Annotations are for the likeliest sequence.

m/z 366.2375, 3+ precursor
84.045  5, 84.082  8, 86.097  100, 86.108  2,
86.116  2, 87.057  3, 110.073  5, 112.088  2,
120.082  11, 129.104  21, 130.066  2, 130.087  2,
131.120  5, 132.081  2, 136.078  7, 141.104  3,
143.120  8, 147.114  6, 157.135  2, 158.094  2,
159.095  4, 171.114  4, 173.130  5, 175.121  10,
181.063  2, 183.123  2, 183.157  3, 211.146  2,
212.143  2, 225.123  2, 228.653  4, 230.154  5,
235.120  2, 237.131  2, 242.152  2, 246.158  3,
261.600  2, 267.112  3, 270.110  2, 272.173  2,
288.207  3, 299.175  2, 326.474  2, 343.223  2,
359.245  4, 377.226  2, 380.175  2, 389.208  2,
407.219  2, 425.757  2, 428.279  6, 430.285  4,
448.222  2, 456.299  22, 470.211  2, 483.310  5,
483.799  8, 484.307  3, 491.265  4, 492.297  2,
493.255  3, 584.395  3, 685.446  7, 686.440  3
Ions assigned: y1 = 175.121; y2 = 288.207; y3 = 359.245; y4 = 456.299; y4^2 = 228.653; y5 = 584.395; y6 = 685.446; y6^2 = 343.223; y8^2 = 428.279; b2 = 242.152; b3 = 299.175; y1-NH3 = 158.094; y9-H2O^2 = 483.310; y9-NH3^2 = 483.799; b2-NH3 = 225.123; int. GI-CO = 143.120; int. GI = 171.114; int. TK-H2O = 212.143; int. TK = 230.154; imm(Q-NH3) = 84.045; imm(K-NH3) = 84.082; imm(L/I) = 86.097; imm(R-NH3) = 112.088
Ranked matches:
#1 IQGITKPAIR - 99%
Calculated monoisotopic mass: 1095.6764 Da
Explained intensity: 61%
Bonds covered: 8 of 9
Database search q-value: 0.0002
From protein: Histone H4 (H4C1, P62805)
Protein positions: 27-36
Taxon: Homo sapiens
Measured neutral mass: 1095.691 Da
Order not shown by the fragments: I1-Q2

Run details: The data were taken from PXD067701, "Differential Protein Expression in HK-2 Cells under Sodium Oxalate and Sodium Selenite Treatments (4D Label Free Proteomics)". The sample was prepared from Homo sapiens. Experimental condition: strain: HK-2; material: cells. Proteins were cut into peptides with trypsin. Note that the data were acquired on Q Exactive with HCD fragmentation.